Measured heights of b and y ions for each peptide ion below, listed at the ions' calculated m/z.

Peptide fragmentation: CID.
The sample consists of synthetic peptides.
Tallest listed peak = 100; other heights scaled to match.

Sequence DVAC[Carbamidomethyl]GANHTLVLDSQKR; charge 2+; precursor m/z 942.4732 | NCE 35
m/z 286.140 (1) = b3
m/z 303.214 (2) = y2
m/z 431.272 (4) = y3
m/z 446.170 (2) = b4
m/z 503.192 (3) = b5
m/z 518.305 (100) = y4
m/z 520.235 (3) = b10^2+
m/z 574.229 (4) = b6
m/z 598.841 (2) = y10^2+
m/z 633.331 (27) = y5
m/z 655.862 (4) = y11^2+
m/z 688.272 (4) = b7
m/z 691.381 (2) = y12^2+
m/z 719.892 (16) = y13^2+
m/z 746.416 (49) = y6
m/z 791.370 (15) = b15^2+
m/z 799.907 (29) = y14^2+
m/z 825.331 (26) = b8
m/z 835.426 (39) = y15^2+
m/z 845.484 (48) = y7
m/z 855.417 (1) = b16^2+
m/z 884.960 (65) = y16^2+
m/z 926.378 (28) = b9
m/z 958.568 (34) = y8
m/z 1039.463 (18) = b10
m/z 1059.616 (47) = y9
m/z 1138.531 (41) = b11
m/z 1196.675 (33) = y10
m/z 1251.615 (20) = b12
m/z 1310.718 (18) = y11
m/z 1366.642 (49) = b13
m/z 1381.755 (6) = y12
m/z 1438.776 (8) = y13
m/z 1453.674 (2) = b14
m/z 1581.733 (3) = b15
m/z 1598.807 (4) = y14
m/z 1709.828 (18) = b16

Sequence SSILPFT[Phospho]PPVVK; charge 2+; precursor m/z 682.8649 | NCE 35
m/z 288.155 (14) = b3
m/z 401.239 (22) = b4
m/z 482.749 (24) = y8^2+
m/z 498.292 (2) = b5
m/z 539.355 (44) = y5
m/z 595.833 (3) = y10^2+
m/z 639.349 (9) = y11^2+
m/z 645.361 (4) = b6
m/z 720.369 (4) = y6
m/z 826.375 (2) = b7
m/z 867.438 (2) = y7
m/z 964.490 (100) = y8
m/z 1077.574 (8) = y9
m/z 1119.549 (2) = b10
m/z 1218.617 (4) = b11

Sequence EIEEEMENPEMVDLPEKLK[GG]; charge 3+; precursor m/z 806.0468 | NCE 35
m/z 243.134 (2) = b2
m/z 261.156 (9) = y1
m/z 364.719 (26) = y5^2+
m/z 372.177 (5) = b3
m/z 374.240 (5) = y2
m/z 421.261 (7) = y6^2+
m/z 478.774 (3) = y7^2+
m/z 501.219 (7) = b4
m/z 502.335 (9) = y3
m/z 528.308 (4) = y8^2+
m/z 593.829 (8) = y9^2+
m/z 630.262 (9) = b5
m/z 631.377 (8) = y4
m/z 658.350 (2) = y10^2+
m/z 706.876 (38) = y11^2+
m/z 728.430 (100) = y5
m/z 761.302 (8) = b6
m/z 763.898 (40) = y12^2+
m/z 828.419 (43) = y13^2+
m/z 841.514 (16) = y6
m/z 890.345 (8) = b7
m/z 893.939 (86) = y14^2+
m/z 956.541 (21) = y7
m/z 958.461 (54) = y15^2+
m/z 1004.388 (9) = b8
m/z 1022.982 (31) = y16^2+
m/z 1055.609 (7) = y8
m/z 1078.492 (18) = b18^2+
m/z 1087.503 (77) = y17^2+
m/z 1186.650 (4) = y9
m/z 1230.483 (6) = b10
m/z 1315.693 (1) = y10
m/z 1361.524 (3) = b11
m/z 1412.745 (2) = y11
m/z 1526.788 (1) = y12
m/z 1575.619 (5) = b13
m/z 1688.703 (1) = b14

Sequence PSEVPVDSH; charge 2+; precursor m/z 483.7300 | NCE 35
m/z 156.077 (3) = y1
m/z 185.092 (11) = b2
m/z 229.106 (3) = y4^2+
m/z 243.109 (16) = y2
m/z 277.632 (3) = y5^2+
m/z 314.135 (20) = b3
m/z 358.136 (5) = y3
m/z 413.203 (50) = b4
m/z 457.204 (4) = y4
m/z 510.256 (2) = b5
m/z 554.257 (100) = y5
m/z 609.324 (2) = b6
m/z 653.325 (14) = y6
m/z 724.351 (23) = b7
m/z 782.368 (14) = y7
m/z 811.383 (3) = b8
m/z 869.400 (11) = y8

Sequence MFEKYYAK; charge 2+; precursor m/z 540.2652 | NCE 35
m/z 218.150 (6) = y2
m/z 272.642 (2) = y4^2+
m/z 279.116 (22) = b2
m/z 336.689 (1) = y5^2+
m/z 381.213 (11) = y3
m/z 401.211 (5) = y6^2+
m/z 408.159 (12) = b3
m/z 431.694 (2) = b6^2+
m/z 467.212 (3) = b7^2+
m/z 474.745 (54) = y7^2+
m/z 544.277 (4) = y4
m/z 672.372 (41) = y5
m/z 699.317 (6) = b5
m/z 801.414 (100) = y6
m/z 862.380 (10) = b6
m/z 933.417 (31) = b7
m/z 948.483 (41) = y7

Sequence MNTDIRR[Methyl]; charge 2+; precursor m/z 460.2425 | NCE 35
m/z 189.135 (100) = y1
m/z 246.091 (53) = b2
m/z 287.177 (21) = y4^2+
m/z 337.701 (37) = y5^2+
m/z 345.236 (9) = y2
m/z 347.138 (21) = b3
m/z 366.179 (5) = b6^2+
m/z 394.722 (56) = y6^2+
m/z 573.347 (16) = y4
m/z 575.249 (5) = b5
m/z 674.394 (19) = y5
m/z 731.350 (91) = b6
m/z 788.437 (5) = y6

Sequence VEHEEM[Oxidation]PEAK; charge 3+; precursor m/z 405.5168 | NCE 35
m/z 147.113 (3) = y1
m/z 183.592 (2) = b3^2+
m/z 218.150 (33) = y2
m/z 222.626 (13) = y4^2+
m/z 229.118 (3) = b2
m/z 296.144 (10) = y5^2+
m/z 312.635 (24) = b5^2+
m/z 347.193 (3) = y3
m/z 360.665 (4) = y6^2+
m/z 366.177 (8) = b3
m/z 386.153 (78) = b6^2+
m/z 434.679 (5) = b7^2+
m/z 444.245 (100) = y4
m/z 493.716 (16) = y8^2+
m/z 495.220 (5) = b4
m/z 499.200 (28) = b8^2+
m/z 534.719 (5) = b9^2+
m/z 558.237 (29) = y9^2+
m/z 591.281 (5) = y5
m/z 624.262 (13) = b5
m/z 720.323 (1) = y6
m/z 771.298 (14) = b6
m/z 849.366 (2) = y7

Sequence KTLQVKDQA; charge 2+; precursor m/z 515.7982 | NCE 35
m/z 218.114 (9) = y2
m/z 230.150 (9) = b2
m/z 280.656 (4) = y5^2+
m/z 285.684 (4) = b5^2+
m/z 333.140 (13) = y3
m/z 343.234 (13) = b3
m/z 401.227 (5) = y7^2+
m/z 407.245 (16) = b7^2+
m/z 451.751 (4) = y8^2+
m/z 461.235 (56) = y4
m/z 471.293 (76) = b4
m/z 560.304 (45) = y5
m/z 570.361 (62) = b5
m/z 688.362 (24) = y6
m/z 698.456 (38) = b6
m/z 801.446 (62) = y7
m/z 813.483 (51) = b7
m/z 902.494 (100) = y8

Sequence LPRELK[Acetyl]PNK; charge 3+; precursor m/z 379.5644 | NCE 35
m/z 179.608 (2) = y3^2+
m/z 358.208 (20) = y3
m/z 367.245 (2) = b3
m/z 390.242 (7) = b6^2+
m/z 463.775 (8) = y7^2+
m/z 496.288 (3) = b4
m/z 512.301 (100) = y8^2+
m/z 528.314 (2) = y4
m/z 609.372 (1) = b5
m/z 779.477 (2) = b6

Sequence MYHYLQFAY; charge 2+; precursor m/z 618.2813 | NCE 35
m/z 182.081 (6) = y1
m/z 253.118 (8) = y2
m/z 295.111 (1) = b2
m/z 400.187 (8) = y3
m/z 432.170 (3) = b3
m/z 471.229 (5) = y7^2+
m/z 492.226 (7) = b7^2+
m/z 528.245 (100) = y4
m/z 595.233 (7) = b4
m/z 708.317 (6) = b5
m/z 804.393 (1) = y6
m/z 836.376 (22) = b6
m/z 941.452 (2) = y7
m/z 983.444 (18) = b7
m/z 1054.481 (32) = b8

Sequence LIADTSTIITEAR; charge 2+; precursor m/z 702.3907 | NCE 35
m/z 227.175 (16) = b2
m/z 246.156 (14) = y2
m/z 298.213 (7) = b3
m/z 375.199 (9) = y3
m/z 413.239 (11) = b4
m/z 476.246 (45) = y4
m/z 496.275 (9) = y9^2+
m/z 514.287 (16) = b5
m/z 553.788 (3) = y10^2+
m/z 589.330 (100) = y5
m/z 601.319 (22) = b6
m/z 645.849 (10) = y12^2+
m/z 803.462 (64) = y7
m/z 815.451 (27) = b8
m/z 890.494 (55) = y8
m/z 928.535 (18) = b9
m/z 991.542 (32) = y9
m/z 1029.583 (4) = b10
m/z 1106.569 (29) = y10
m/z 1158.625 (5) = b11
m/z 1177.606 (91) = y11
m/z 1229.662 (2) = b12

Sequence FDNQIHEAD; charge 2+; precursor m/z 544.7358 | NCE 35
m/z 205.082 (15) = y2
m/z 263.103 (21) = b2
m/z 334.124 (7) = y3
m/z 356.667 (1) = y6^2+
m/z 377.146 (8) = b3
m/z 378.177 (1) = b6^2+
m/z 413.688 (11) = y7^2+
m/z 442.698 (40) = b7^2+
m/z 471.183 (71) = y4
m/z 478.217 (100) = b8^2+
m/z 505.204 (33) = b4
m/z 584.267 (51) = y5
m/z 618.288 (28) = b5
m/z 712.326 (12) = y6
m/z 755.347 (19) = b6
m/z 826.369 (69) = y7
m/z 884.390 (24) = b7
m/z 941.396 (26) = y8
m/z 955.427 (12) = b8

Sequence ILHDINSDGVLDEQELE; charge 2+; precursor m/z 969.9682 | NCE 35
m/z 364.234 (2) = b3
m/z 390.187 (3) = y3
m/z 454.727 (2) = b8^2+
m/z 479.261 (6) = b4
m/z 483.238 (2) = b9^2+
m/z 518.246 (9) = y4
m/z 592.345 (11) = b5
m/z 647.288 (8) = y5
m/z 706.388 (18) = b6
m/z 711.349 (4) = b13^2+
m/z 762.315 (14) = y6
m/z 775.378 (16) = b14^2+
m/z 793.420 (13) = b7
m/z 839.900 (100) = b15^2+
m/z 856.884 (8) = y15^2+
m/z 875.399 (48) = y7
m/z 896.442 (90) = b16^2+
m/z 908.447 (38) = b8
m/z 913.426 (4) = y16^2+
m/z 1031.489 (20) = y9
m/z 1064.537 (91) = b10
m/z 1146.516 (7) = y10
m/z 1177.621 (75) = b11
m/z 1233.548 (12) = y11
m/z 1292.648 (32) = b12
m/z 1347.591 (10) = y12
m/z 1421.691 (24) = b13
m/z 1460.675 (3) = y13
m/z 1549.749 (17) = b14
m/z 1575.702 (1) = y14
m/z 1678.792 (10) = b15